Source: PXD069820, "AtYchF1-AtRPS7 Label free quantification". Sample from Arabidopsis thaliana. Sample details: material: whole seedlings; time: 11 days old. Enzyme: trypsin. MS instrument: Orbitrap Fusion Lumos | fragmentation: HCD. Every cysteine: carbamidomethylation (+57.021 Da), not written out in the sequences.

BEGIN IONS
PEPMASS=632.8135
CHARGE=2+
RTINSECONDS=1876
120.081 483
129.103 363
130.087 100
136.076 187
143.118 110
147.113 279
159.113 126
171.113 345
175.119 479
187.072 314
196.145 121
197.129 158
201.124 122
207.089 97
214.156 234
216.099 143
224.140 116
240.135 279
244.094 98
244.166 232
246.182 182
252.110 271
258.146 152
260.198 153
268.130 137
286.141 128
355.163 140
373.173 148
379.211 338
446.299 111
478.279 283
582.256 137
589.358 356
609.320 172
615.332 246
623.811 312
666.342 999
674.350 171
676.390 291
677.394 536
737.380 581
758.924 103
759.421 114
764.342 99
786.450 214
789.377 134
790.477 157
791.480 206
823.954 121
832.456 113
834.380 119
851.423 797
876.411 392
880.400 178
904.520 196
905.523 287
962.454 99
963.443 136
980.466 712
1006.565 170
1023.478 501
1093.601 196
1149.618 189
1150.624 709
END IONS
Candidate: QLFSDEQLER
Estimated confidence: near certain, 99%
Mods: none
Molecular formula: C54H85N15O20
Precursor mass error: +2.3 ppm
Explained intensity: 17%
Measured neutral mass: 1263.612 Da
Peak labels: [(120.081, "imm F"), (175.119, "y1"), (214.156, "a2"), (224.140, "b2-H2O"), (623.811, "prec-H2O 2+"), (674.350, "y5"), (789.377, "y6"), (876.411, "y7"), (1023.478, "y8")]